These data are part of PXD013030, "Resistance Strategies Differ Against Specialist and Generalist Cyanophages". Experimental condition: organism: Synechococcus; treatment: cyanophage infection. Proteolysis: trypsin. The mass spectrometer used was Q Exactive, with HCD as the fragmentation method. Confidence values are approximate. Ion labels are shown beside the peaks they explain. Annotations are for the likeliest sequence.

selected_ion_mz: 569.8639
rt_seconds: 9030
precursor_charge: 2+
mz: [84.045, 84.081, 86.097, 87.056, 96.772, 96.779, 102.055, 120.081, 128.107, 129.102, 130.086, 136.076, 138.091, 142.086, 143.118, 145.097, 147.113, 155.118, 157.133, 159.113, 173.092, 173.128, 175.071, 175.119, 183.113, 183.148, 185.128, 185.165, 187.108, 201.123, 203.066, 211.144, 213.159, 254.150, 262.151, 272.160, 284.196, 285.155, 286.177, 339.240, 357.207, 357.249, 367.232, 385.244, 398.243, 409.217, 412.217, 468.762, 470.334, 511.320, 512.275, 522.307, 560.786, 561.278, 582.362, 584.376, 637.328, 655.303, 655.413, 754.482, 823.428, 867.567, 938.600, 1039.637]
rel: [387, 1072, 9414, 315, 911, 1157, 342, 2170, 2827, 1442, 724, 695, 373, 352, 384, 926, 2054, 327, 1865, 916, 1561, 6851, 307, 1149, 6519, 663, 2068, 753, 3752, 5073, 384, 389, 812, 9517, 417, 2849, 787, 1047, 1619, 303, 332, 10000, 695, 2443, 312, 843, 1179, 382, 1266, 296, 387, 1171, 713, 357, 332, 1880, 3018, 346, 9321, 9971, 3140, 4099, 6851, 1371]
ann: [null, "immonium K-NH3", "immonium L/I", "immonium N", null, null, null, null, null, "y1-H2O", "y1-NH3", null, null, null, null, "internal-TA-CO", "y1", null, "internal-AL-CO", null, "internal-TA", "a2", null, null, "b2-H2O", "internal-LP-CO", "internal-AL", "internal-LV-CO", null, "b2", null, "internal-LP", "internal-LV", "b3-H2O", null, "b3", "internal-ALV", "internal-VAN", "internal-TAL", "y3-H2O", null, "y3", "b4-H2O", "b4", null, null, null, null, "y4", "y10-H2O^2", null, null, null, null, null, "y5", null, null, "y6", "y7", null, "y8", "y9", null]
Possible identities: {"VTALVANLPIK": "confident, 99%"}
Modifications: none; Precursor mass error: +1.0 ppm; Bond coverage: 8 of 10; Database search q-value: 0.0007; Precursor neutral mass: 1137.713 Da